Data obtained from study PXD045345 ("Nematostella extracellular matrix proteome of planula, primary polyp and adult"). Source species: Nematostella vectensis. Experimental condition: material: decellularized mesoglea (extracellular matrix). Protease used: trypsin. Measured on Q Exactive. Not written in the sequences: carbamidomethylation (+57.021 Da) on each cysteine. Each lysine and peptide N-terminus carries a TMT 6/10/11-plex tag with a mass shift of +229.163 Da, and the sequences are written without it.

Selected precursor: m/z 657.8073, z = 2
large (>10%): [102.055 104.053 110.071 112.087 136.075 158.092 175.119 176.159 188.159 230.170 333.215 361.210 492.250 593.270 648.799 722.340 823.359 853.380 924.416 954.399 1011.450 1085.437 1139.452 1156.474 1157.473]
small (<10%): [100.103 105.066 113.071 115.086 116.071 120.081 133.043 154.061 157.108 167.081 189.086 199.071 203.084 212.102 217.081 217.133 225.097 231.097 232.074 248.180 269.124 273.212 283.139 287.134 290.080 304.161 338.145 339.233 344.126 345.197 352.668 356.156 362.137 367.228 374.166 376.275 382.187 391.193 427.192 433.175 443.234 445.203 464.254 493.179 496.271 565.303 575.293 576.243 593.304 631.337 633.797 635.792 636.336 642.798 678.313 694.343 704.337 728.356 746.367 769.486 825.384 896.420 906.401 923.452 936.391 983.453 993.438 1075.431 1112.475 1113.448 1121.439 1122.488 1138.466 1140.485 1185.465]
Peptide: MMTEMASER - 0.99
Modifications: only the fixed ones; Calculated monoisotopic mass: 1313.5981 Da; Explained intensity: 59%; Cleavages seen: 7 of 8; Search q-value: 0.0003; Species: Nematostella vectensis; Residues whose order the peaks leave open: T3-E4
Ion assignments:
imm(E)	102.055
imm(M)	104.053
imm(R-NH3)	112.087
y(1)-H2O	157.108
y(1)-NH3	158.092
y(1)	175.119
internal SE-CO	189.086
internal SE-H2O	199.071
internal MA	203.084
internal SE	217.081
intact tag	230.170
internal TE	231.097
y(2)-NH3	287.134
y(2)	304.161
a(1)	333.215
internal MTE-H2O	344.126
b(1)	361.210
internal MTE	362.137
y(3)-NH3	374.166
y(3)	391.193
internal TEMA	433.175
y(4)-NH3	445.203
a(2)	464.254
b(2)	492.250
internal MTEM	493.179
a(3)	565.303
b(3)-H2O	575.293
y(5)-NH3	576.243
y(5)	593.270
p-H2O++	648.799
a(4)	694.343
b(4)	722.340
y(7)	823.359
a(5)	825.384
b(5)	853.380
a(6)	896.420
b(6)-H2O	906.401
b(6)	924.416
y(8)-H2O	936.391
y(8)	954.399
a(7)	983.453
b(7)-H2O	993.438
b(7)	1011.450
b(8)-H2O	1122.488
b(8)	1140.485